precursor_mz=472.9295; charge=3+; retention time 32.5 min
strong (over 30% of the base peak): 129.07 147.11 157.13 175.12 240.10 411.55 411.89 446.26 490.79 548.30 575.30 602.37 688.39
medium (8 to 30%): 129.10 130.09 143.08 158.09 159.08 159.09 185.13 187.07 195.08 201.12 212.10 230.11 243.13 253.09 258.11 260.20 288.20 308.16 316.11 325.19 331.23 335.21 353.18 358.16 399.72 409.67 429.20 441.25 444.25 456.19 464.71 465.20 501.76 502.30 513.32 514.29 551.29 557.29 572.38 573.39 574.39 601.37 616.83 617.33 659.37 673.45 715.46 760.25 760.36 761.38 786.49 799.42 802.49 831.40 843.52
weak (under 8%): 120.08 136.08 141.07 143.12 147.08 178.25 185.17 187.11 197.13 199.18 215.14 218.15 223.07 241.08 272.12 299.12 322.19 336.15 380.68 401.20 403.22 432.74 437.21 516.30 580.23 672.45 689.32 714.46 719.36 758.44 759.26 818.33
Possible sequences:
1) ALHDVPDRPGIAR (prob. 99%)
Calculated mass: 1415.7633 Da; Bonds covered: 7 of 12; Peptide ends: one end was not made by the enzyme; Order not fixed by the main ion series: A1-L2, P6-D7, P9-A12
Ion assignments: y1+ = 175.12; y5+ = 513.32; y6++ = 335.21; y8++ = 441.25; y9++ = 490.79; y10++ = 548.30; y11++ = 616.83; y11+++ = 411.55; b2+ = 185.13; b3+ = 322.19; b4+ = 437.21; y1-NH3+ = 158.09; y8-NH3++ = 432.74; a2+ = 157.13; y11+++ isotope = 411.89; y11++ isotope = 617.33

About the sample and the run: The sample was prepared from Moorella thermoacetica ATCC 39073. Recorded for this sample: strain: ATCC 39073. Proteolysis was carried out with trypsin. Instrument used: Orbitrap Fusion Lumos. Fragmentation used: HCD.